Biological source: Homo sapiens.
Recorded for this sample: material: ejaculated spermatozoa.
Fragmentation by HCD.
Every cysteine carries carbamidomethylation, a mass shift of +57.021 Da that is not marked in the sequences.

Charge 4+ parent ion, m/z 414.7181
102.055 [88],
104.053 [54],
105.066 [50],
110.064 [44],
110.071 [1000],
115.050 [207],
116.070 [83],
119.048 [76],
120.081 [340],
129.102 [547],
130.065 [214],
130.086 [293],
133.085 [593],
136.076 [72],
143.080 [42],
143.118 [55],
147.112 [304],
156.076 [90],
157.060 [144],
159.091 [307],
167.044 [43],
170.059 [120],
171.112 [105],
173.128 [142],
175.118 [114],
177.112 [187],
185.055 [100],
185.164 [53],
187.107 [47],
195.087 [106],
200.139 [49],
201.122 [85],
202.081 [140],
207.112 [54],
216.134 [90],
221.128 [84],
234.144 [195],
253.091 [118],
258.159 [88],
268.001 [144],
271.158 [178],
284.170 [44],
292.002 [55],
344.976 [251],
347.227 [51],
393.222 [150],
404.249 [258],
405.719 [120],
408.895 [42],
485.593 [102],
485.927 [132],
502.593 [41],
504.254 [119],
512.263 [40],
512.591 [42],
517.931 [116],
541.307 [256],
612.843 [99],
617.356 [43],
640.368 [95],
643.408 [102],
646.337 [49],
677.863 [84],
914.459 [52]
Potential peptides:
#1 SNTEERLWVHGLSK, 0.99
PTMs: none | Monoisotopic mass: 1654.8427 Da | Mass error: +0.3 ppm | Share of listed intensity explained: 47% | Protein match: Semenogelin-1 (SEMG1, P04279) | Neutral mass: 1654.843 Da | Stretches of unproven order: S1-N2, T3-E4, E5-W8
Annotated peaks: y1 (147.112) | y2 (234.144) | y3 (347.227) | y4 (404.249) | y5 (541.307) | y5++ (271.158) | y6 (640.368) | y10++ (612.843) | y10+++ (408.895) | y12+++ (485.593) | b2 (202.081) | y1-H2O (129.102) | y1-NH3 (130.086) | y2-H2O (216.134) | b2-NH3 (185.055) | E immonium (102.055) | H immonium (110.071) | W immonium (159.091) | y12+++ isotope (485.927)